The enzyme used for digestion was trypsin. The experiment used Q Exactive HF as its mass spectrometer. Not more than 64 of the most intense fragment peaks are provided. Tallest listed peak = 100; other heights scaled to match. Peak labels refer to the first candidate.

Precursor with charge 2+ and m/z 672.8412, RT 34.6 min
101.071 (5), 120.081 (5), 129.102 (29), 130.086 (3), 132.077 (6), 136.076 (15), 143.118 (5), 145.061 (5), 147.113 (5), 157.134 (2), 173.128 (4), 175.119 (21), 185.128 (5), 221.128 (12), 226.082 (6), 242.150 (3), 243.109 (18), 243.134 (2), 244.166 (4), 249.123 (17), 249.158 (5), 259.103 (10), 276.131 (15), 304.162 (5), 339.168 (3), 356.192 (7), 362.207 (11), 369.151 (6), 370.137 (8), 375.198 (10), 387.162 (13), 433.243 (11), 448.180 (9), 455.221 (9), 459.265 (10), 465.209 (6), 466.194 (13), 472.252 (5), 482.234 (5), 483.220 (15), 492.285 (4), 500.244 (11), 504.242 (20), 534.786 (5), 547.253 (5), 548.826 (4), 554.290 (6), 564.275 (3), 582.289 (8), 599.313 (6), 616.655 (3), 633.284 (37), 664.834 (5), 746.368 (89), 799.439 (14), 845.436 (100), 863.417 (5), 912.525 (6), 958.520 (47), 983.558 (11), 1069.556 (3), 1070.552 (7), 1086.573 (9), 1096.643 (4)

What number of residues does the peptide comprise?
The peptide has 12 residues.

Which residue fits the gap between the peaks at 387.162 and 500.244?
The spacing comes out at 113.082. That corresponds to leucine or isoleucine (L/I), residue mass 113.084.

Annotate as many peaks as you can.
845.436 [y7], 958.520 [y8], 175.119 [y1], 504.242 [y4], 483.220 [b5-NH3], 387.162 [b4], 500.244 [b5], 375.198 [y3], 259.103 [b3], 1086.573 [y9], 370.137 [b4-NH3], 356.192 [internal NQL], 369.151 [b4-H2O], 101.071 [Imm-Q], 482.234 [b5-H2O], 472.252 [a5], 534.786 [y9-H2O 2+], 145.061 [b2], 304.162 [y2], 1069.556 [y9-NH3]

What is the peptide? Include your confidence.
  GSNQLLLDEAER [99%]

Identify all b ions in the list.
b2, b3, b4 and b5.